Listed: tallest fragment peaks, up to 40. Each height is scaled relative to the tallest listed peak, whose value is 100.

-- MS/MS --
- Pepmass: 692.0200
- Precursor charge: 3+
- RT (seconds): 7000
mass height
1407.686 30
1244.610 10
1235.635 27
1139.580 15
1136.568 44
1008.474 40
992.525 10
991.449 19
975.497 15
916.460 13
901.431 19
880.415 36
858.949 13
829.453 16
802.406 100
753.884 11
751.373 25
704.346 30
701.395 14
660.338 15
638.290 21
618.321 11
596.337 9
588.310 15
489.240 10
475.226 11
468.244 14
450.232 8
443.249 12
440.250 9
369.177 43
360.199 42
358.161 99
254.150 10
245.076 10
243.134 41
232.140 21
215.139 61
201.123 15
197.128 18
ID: LEDLPVGDVKQELYDQGR [0.99]
PTMs: none | Precursor error: +0.2 ppm | Matched intensity: 81% | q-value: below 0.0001 | Precursor neutral mass: 2073.038 Da
Assigned peaks:
internal PV 197.128
a2 215.139
y2 232.140
b2 243.134
internal ED 245.076
internal PVG 254.150
b3 358.161
y3 360.199
internal PVGD 369.177
internal PVGDV 468.244
y4 475.226
internal PVGDVK 596.337
y10^2+ 618.321
y5 638.290
y12^2+ 704.346
y6 751.373
y13^2+ 753.884
y14^2+ 802.406
y15^2+ 858.949
y7 880.415
y16^2+ 916.460
y8-17 991.449
y8 1008.474
y9 1136.568
y10 1235.635
y12 1407.686
Probably mixed in: M(ox)PFYQIVAADGR/2 at m/z 692.34, with y5 489.240, y6 588.310, y7 701.395, y8 829.453, y10 1139.580

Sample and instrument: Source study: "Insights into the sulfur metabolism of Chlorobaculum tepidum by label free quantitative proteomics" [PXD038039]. The material is from Chlorobaculum tepidum TLS. Experimental condition: material: whole cell lysate; time: 20 hours post incubation. Proteins were digested with trypsin. Precursor fragmentation: HCD.